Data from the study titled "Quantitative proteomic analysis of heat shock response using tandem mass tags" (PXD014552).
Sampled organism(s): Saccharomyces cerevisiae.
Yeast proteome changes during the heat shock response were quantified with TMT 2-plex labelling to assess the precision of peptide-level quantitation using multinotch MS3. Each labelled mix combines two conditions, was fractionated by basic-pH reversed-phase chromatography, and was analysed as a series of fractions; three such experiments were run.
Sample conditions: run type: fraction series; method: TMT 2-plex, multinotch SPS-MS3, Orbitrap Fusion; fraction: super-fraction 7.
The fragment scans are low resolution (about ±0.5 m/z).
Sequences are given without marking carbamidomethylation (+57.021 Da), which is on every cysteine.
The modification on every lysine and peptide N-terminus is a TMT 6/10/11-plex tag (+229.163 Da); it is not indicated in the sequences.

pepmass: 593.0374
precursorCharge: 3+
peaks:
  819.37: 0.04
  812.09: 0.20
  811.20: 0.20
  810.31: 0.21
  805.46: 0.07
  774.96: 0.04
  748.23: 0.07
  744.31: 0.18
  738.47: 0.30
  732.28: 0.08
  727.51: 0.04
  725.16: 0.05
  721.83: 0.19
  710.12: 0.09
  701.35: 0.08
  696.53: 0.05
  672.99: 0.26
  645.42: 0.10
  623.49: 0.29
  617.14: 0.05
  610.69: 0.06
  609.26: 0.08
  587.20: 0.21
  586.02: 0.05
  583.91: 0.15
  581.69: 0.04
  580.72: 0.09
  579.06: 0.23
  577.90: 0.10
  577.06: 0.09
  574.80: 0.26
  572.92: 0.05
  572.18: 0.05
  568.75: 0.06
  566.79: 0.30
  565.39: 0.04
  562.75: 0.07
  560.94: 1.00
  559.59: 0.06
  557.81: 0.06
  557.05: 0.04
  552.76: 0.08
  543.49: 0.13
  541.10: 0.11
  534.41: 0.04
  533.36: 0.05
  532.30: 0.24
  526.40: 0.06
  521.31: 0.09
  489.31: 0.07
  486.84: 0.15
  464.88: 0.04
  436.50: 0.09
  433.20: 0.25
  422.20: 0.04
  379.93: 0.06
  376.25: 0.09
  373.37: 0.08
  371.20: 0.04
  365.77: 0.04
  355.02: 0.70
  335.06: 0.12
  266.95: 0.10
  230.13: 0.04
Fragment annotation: 376.25: y1 | 433.20: y2 | 436.50: b4 2+ | 486.84: b5 2+ | 532.30: y3 | 533.36: y3 isotope | 566.79: b6 2+ | 623.49: b7 2+ | 645.42: y4 | 672.99: b8 2+ | 701.35: b9 2+ | 805.46: y5
Sequence: KGNLTCIVGK
Estimated confidence: 99%
Formula: C70[13C]12H144N17[15N]3O20S
Calculated monoisotopic mass: 1776.0900 Da
Error: +0.2 ppm
Matched intensity: 23%
Protein: Metal resistance protein YCF1 (YCF1, P39109)
Protein's organism: Saccharomyces cerevisiae
Measured neutral mass: 1776.090 Da
Stretches of unproven order: K1-L4